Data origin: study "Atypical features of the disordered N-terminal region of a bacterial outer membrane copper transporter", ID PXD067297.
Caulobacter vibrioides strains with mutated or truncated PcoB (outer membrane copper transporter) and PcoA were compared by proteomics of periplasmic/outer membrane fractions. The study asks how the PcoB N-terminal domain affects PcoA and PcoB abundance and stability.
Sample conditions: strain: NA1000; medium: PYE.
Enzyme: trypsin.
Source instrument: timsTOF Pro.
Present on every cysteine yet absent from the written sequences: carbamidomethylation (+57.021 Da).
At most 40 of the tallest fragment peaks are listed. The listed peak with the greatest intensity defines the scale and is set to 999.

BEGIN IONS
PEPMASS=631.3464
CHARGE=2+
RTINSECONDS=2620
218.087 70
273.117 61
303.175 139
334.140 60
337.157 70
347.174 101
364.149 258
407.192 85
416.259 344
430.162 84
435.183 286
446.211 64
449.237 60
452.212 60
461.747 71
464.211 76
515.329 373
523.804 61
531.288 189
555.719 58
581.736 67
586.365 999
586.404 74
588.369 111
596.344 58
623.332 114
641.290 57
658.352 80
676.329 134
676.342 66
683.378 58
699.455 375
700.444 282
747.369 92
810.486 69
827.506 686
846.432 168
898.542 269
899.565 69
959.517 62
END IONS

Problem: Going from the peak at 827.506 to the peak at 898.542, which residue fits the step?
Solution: The spacing of 71.036 matches alanine (A), whose residue mass is 71.037.

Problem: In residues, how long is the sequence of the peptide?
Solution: 12 residues long.

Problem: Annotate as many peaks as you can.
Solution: y3+ = 303.175 | int DFA = 334.140 | b3+ = 364.149 | a4+ = 407.192 | y4+ = 416.259 | b4+ = 435.183 | y5+ = 515.329 | y6+ = 586.365 | b6+ = 676.329 | y7+ = 699.455 | b7+ = 747.369 | y8-NH3+ = 810.486 | y8+ = 827.506 | b8+ = 846.432 | y9+ = 898.542 | b9+ = 959.517

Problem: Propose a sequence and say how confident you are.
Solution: TDFAQLAVLGAR [0.99]

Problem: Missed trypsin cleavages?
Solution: None were missed.

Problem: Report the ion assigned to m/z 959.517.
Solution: For m/z 959.517, the assignment is b9+: the first 9 residues (TDFAQLAVL), charge 1+.

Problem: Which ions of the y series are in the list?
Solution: y3, y4, y5, y6, y7, y8 and y9.